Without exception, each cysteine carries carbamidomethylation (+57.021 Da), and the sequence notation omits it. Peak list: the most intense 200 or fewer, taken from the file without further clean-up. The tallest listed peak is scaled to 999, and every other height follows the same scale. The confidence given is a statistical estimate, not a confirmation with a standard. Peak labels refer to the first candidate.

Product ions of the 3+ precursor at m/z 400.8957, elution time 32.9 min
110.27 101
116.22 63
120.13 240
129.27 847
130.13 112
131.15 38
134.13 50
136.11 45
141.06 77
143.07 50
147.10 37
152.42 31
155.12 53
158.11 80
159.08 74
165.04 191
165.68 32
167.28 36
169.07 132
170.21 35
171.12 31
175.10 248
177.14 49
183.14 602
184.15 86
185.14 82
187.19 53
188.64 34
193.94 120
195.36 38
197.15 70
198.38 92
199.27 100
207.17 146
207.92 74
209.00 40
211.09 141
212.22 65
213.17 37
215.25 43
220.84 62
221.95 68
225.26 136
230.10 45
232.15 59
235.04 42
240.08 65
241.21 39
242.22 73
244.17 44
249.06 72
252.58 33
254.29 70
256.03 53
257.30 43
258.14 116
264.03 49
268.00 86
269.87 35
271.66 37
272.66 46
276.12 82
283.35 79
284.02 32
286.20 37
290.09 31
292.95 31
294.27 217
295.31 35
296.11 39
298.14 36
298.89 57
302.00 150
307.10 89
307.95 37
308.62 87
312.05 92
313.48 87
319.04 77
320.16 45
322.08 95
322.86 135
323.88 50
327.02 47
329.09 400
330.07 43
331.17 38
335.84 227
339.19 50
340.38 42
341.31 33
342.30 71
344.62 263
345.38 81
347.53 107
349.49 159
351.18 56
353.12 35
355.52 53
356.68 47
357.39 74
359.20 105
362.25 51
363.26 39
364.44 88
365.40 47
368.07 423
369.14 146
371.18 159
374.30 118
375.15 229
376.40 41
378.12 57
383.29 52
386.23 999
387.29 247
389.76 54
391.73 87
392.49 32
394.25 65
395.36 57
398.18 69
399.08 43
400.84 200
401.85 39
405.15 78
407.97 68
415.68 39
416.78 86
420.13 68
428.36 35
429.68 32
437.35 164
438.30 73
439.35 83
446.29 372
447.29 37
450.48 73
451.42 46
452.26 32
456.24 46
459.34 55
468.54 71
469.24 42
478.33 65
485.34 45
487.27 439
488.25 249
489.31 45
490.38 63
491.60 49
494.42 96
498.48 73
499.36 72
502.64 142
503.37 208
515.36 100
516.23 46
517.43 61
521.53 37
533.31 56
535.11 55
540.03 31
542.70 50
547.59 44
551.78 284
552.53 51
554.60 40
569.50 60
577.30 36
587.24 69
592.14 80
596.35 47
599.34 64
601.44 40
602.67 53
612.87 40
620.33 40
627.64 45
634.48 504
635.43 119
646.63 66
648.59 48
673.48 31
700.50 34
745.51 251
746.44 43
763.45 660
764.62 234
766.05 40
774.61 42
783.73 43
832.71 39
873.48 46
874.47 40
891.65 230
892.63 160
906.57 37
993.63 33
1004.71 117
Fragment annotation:
- 175.10: y1
- 232.15: y2
- 329.09: y3
- 386.23: y4
- 487.27: y5
- 634.48: y6
- 763.45: y7
- 891.65: y8
- 446.29: y8(2+)
- 1004.71: y9
- 551.78: y10(2+)
- 197.15: b2
- 169.07: a2
- 368.07: y10(3+) or y4-H2O
- 120.13: F immonium
- 387.29: y4 iso1
- 635.43: y6 iso1
- 764.62: y7 iso1
- 892.63: y8 iso1
Putative peptide: VPLKEFTGPGR
How sure: 99%
Other contenders: none
Formula: C55H89N15O15; Precursor error: -0.8 ppm; Share of listed intensity explained: 30%; Backbone bonds with an ion: 10 of 10; Organism: Methylorubrum extorquens; Order taken from the database: none

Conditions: The sample was taken from Methylorubrum extorquens PA1. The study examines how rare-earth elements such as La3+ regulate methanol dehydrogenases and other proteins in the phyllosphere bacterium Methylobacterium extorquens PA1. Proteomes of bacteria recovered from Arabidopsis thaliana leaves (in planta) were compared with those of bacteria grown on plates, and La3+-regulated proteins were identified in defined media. Recorded for this sample: strain: PA1; material: bacterial cells; setting: in planta (Arabidopsis thaliana phyllosphere). Protein digestion was performed with trypsin. Spectra were recorded on Orbitrap Fusion using HCD fragmentation. The fragment scans are low resolution (about ±0.5 m/z).